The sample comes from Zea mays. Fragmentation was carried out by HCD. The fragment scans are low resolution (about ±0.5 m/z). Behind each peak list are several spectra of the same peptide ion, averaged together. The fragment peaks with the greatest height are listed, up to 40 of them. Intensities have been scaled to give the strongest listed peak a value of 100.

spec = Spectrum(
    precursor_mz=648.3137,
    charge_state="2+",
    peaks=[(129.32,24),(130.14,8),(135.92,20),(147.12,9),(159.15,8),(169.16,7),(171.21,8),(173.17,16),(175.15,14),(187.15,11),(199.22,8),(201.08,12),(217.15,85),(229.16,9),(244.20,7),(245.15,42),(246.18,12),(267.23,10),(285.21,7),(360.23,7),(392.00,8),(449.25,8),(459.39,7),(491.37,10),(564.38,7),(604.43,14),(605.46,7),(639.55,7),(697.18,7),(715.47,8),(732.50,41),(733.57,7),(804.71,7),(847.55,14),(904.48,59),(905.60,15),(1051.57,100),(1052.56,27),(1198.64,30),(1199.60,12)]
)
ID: PFFGDQLMNAR (99%)
Modifications: none
Fragment matches:
- 175.15: y(1)
- 246.18: y(2)
- 360.23: y(3)
- 491.37: y(4)
- 604.43: y(5)
- 732.50: y(6)
- 847.55: y(7)
- 904.48: y(8)
- 1051.57: y(9)
- 1198.64: y(10)
- 245.15: b(2)
- 449.25: b(4)
- 564.38: b(5)
- 229.16: y(2)-NH3
- 715.47: y(6)-NH3
- 217.15: a(2)
- 639.55: precursor-H2O++
- 605.46: y(5) isotope
- 733.57: y(6) isotope
- 905.60: y(8) isotope
- 1052.56: y(9) isotope
- 1199.60: y(10) isotope